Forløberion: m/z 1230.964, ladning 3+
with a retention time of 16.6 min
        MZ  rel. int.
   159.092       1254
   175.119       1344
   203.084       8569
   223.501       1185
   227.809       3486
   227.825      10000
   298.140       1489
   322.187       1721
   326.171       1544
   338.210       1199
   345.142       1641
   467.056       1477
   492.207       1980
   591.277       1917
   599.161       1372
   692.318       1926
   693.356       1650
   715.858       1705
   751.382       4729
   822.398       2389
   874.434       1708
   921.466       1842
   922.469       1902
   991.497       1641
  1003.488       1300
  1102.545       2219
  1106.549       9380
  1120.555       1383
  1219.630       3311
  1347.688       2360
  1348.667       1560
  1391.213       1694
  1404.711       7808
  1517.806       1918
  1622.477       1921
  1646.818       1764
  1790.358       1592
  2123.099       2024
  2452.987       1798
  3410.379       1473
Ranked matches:
  TQDFVTSLEVAGVTAIAAAAQEIGQLGQVEEELFR (prob. 90%)
PTMs: none
Formula: C162H260N42O56
Intensity explained: 49%
Bond coverage: 15 of 34
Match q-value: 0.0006
Order not shown by the fragments: T1-D3, S7-V10, A11-V13, T14-E22, G24-Q25, G27-Q28, E31-L33
Fragment matches: y1 (175.119), y2 (322.187), b3 (345.142), b4 (492.207), b5 (591.277), b6 (692.318), y5 (693.356), y6 (822.398), b8-18 (874.434), y7 (921.466), y7 isotope (922.469), b10-18 (1102.545), y9 (1106.549), b10 (1120.555), y10 (1219.630), b13 (1347.688), y27-18^2+ (1391.213), y12 (1404.711), y13 (1517.806)

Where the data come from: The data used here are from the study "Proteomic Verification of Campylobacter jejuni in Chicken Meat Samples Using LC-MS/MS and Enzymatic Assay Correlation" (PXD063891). Bacterial colonies isolated from retail chicken meat, screened with a chromogenic hippuricase assay for Campylobacter jejuni, were analysed by shotgun proteomics to verify species identity. Isolates with both positive and negative enzymatic results were included. The sample: material: bacterial colonies isolated from retail chicken meat; medium: selective agar, microaerobic, 37 °C; extract: whole-cell lysate, in-gel trypsin digest. Peptides were produced with trypsin as the protease. Acquired on Orbitrap Exploris 240.